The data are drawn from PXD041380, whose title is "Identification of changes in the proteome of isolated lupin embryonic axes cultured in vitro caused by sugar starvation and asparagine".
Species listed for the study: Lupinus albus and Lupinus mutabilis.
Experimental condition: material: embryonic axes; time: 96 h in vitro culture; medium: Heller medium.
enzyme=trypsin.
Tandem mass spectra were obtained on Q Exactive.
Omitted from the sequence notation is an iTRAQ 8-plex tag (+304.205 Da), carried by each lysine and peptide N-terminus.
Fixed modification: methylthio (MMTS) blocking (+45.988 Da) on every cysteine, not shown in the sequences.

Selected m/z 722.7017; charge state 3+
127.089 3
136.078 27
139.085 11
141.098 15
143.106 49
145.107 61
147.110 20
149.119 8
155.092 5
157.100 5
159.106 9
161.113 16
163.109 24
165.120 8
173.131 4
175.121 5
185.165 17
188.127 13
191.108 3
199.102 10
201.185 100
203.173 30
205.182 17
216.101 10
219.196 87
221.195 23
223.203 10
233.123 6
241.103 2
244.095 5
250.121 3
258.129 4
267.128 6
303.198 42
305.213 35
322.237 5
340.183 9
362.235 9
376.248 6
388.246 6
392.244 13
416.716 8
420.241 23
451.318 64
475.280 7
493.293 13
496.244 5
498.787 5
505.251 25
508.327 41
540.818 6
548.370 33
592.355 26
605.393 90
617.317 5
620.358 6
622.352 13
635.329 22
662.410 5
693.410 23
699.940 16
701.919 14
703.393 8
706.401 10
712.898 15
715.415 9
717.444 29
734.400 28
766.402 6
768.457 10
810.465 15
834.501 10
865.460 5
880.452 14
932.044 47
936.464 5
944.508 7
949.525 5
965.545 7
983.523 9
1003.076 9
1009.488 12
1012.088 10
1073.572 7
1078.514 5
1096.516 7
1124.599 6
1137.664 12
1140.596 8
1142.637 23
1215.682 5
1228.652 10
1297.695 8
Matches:
* GM[+15.9949]IGSNESSTNYPGK | confident
Chemical formula: C77[13C]14H148N24[15N]2O32S
Calculated monoisotopic mass: 2165.0884 Da
Share of listed intensity explained: 24%
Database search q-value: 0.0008
Neutral mass: 2165.083 Da
Residues whose order the peaks leave open: M2-I3, G4-S5, S9-N11, P13-G14
Ions assigned: y3 = 605.393, y1 = 451.318, y3 2+ = 303.198, tag ion = 305.213, immonium Y = 136.078, y9-NH3 2+ = 635.329, b6 = 880.452, b3 = 622.352, b7 = 1009.488, y4 = 768.457, b1 = 362.235, y8-NH3 = 1140.596, b8 = 1096.516, y6-H2O = 965.545, b5 = 766.402, y5-NH3 = 865.460, b8-H2O = 1078.514